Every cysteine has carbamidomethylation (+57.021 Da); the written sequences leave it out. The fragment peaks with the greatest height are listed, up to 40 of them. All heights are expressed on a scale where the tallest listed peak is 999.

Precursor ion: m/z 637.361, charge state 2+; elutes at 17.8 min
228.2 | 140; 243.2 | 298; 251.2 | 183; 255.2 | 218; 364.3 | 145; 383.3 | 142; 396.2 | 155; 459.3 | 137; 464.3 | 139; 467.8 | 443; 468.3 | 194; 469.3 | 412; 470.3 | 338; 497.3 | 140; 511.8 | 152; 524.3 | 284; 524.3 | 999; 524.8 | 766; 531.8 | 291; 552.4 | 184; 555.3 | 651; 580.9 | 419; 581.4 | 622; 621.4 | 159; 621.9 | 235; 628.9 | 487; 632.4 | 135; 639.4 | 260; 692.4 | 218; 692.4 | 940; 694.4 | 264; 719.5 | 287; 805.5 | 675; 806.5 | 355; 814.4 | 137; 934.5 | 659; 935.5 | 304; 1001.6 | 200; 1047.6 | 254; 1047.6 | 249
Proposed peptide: LLIELHSFSSK (99%)
Mods: none
Observed mass: 1272.707 Da
Fragment matches: 467.8 (y(8)++), 468.3 (y(4)+), 469.3 (b(4)+), 524.3 (y(9)++), 555.3 (y(5)+), 580.9 (y(10)++), 692.4 (y(6)+), 719.5 (b(6)+), 805.5 (y(7)+), 934.5 (y(8)+), 935.5 (y(8)+ iso1), 1047.6 (y(9)+)

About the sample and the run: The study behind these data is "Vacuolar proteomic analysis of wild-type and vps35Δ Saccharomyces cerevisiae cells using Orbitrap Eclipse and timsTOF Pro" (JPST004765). The origin of the sample is Saccharomyces cerevisiae. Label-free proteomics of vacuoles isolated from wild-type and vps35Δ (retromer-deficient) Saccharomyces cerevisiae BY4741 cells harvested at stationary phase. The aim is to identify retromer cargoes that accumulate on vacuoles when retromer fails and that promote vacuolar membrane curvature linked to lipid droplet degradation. Peptides were produced with trypsin as the protease. Fragments were measured at unit resolution, so match them within 0.5 m/z.